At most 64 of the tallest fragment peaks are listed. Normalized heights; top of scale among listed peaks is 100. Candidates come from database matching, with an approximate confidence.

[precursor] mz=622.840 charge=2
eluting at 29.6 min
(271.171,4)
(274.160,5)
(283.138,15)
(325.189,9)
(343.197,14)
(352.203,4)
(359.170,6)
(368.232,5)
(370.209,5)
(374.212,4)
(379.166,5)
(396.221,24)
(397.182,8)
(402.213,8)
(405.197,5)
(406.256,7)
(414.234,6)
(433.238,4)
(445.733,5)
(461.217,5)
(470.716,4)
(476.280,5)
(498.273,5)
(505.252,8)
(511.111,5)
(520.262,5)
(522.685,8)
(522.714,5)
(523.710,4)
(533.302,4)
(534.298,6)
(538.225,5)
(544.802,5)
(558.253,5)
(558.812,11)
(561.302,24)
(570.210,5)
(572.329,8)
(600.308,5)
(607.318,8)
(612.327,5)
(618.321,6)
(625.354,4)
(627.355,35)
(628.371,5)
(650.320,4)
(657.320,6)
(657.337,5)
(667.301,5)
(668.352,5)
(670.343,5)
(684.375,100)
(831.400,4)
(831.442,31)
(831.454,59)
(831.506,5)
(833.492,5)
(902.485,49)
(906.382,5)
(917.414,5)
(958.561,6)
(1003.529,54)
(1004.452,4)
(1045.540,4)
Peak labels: 325.189 b4-H2O | 343.197 b4 | 359.170 int(FGGP) | 374.212 y3 | 396.221 b5-H2O | 414.234 b5 | 533.302 a6 | 558.812 y11²⁺ | 561.302 b6 | 600.308 b7-H2O | 618.321 b7 | 627.355 y6 | 657.337 b8-H2O | 684.375 y7 | 831.442 y8 | 902.485 y9 | 1003.529 y10
Leading candidate: GAITAFGGPVQAR, secure
Formula: C55H89N17O16 | Calculated mass: 1243.6673 Da | Cleavages seen: 7 of 12 | Protein match: Phosphonates import ATP-binding protein PhnC (phnC, Q9AB70) | Location: 63-75 | Taxon: Caulobacter vibrioides | Precursor neutral mass: 1243.665 Da | Termini: one end was not made by the enzyme

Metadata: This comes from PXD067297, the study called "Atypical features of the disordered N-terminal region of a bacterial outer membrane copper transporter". The origin of the sample is Caulobacter vibrioides NA1000. Enzyme used for proteolysis: trypsin. Mass spectrometer: timsTOF Pro.